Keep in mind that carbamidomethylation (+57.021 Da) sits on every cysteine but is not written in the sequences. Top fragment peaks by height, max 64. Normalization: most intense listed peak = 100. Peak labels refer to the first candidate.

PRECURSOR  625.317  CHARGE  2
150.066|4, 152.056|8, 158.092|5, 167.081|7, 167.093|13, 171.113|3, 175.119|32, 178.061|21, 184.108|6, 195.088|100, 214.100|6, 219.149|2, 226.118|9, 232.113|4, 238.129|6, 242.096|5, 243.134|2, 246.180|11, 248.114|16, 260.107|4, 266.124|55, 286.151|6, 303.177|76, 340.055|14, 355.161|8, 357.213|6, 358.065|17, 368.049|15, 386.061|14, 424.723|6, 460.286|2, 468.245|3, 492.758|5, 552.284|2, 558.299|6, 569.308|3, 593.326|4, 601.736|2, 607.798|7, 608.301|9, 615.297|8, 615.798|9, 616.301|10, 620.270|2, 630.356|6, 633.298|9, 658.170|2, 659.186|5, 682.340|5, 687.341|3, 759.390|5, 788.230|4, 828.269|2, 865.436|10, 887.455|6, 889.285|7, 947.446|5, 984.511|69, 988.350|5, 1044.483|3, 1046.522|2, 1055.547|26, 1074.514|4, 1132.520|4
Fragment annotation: y1 +R at 175.119 | y2 +Q at 303.177 | y5 +LVD at 630.356 | y7 +QE at 887.455 | y8 +P at 984.511 | y8^2 at 492.758 | y9 +A at 1055.547 | b2 +GH at 195.088 | b3 +A at 266.124 | y1-NH3 at 158.092 | y2-NH3 at 286.151 | b3-H2O at 248.114 | a2 at 167.093 | a3 at 238.129 | internal PQ at 226.118 | internal EL at 243.134 | internal PQE at 355.161 | internal PQEL at 468.245 | internal PQELVD at 682.340
Rank 1: GHAPQELVDQR, probability 0.99
Modified residues: none
Explained intensity: 61%
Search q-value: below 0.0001
Species: Ruegeria pomeroyi
Residues whose order the peaks leave open: G1-H2, Q5-E6, L7-D9

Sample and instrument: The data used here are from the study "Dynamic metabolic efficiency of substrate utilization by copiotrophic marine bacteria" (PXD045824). Organisms in this study: Alteromonas macleodii and Ruegeria pomeroyi DSS-3. The sample: strain: DSS-3; material: cells; medium: glucose + acetate. The protease used was trypsin. Instrument = Orbitrap Fusion.